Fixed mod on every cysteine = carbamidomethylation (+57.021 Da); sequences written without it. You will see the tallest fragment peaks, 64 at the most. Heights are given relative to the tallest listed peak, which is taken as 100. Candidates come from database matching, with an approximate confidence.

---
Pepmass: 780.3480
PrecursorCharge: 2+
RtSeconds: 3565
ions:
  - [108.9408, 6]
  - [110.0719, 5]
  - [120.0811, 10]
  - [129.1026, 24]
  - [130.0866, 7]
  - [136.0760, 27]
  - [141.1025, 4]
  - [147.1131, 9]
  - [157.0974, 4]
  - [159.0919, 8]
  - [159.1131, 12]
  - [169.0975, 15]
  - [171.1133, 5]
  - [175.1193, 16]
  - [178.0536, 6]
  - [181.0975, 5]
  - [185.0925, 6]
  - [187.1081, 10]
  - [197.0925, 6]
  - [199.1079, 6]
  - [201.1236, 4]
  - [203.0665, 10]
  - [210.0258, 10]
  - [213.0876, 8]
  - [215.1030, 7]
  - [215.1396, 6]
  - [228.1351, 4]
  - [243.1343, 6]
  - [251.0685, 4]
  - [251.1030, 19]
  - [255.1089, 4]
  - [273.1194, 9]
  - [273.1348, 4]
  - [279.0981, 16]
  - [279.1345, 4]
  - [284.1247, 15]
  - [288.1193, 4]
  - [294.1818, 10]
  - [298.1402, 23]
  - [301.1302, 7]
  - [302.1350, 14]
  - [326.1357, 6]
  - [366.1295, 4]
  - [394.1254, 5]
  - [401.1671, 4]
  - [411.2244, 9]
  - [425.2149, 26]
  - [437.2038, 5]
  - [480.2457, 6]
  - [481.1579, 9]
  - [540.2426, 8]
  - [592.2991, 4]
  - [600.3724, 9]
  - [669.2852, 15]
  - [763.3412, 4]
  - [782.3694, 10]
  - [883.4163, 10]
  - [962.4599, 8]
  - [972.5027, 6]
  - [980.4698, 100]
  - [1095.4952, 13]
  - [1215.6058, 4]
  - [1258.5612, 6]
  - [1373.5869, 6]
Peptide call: VSDYDPTIEDSYR [99%]
Calculated mass: 1558.6787 Da | Share of listed intensity explained: 63% | Precursor neutral mass: 1558.681 Da | Termini: one end was not made by the enzyme
Assigned peaks:
136.08 → imm Y
159.11 → a2
169.10 → b2-H2O
171.11 → PT-CO internal
175.12 → y1
181.10 → PT-H2O internal
185.09 → DP-CO internal
187.11 → b2
199.11 → PT internal
203.07 → SD internal
213.09 → DP internal
215.14 → TI internal
243.13 → IE internal
251.10 → SY internal
279.10 → DY internal
284.12 → b3-H2O
302.14 → b3
366.13 → SDY internal
394.13 → DYD internal
425.21 → y3
481.16 → SDYD internal
540.24 → y4
669.29 → y5
782.37 → y6
883.42 → y7
962.46 → y8-H2O
980.47 → y8
1095.50 → y9
1258.56 → y10
1373.59 → y11

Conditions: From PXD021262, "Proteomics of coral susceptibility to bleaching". Conditions of this sample: organism: Montipora capitata; material: coral tissue and skeletal matrix. For digestion, trypsin was used. Fragmentation: HCD; instrument: Q Exactive.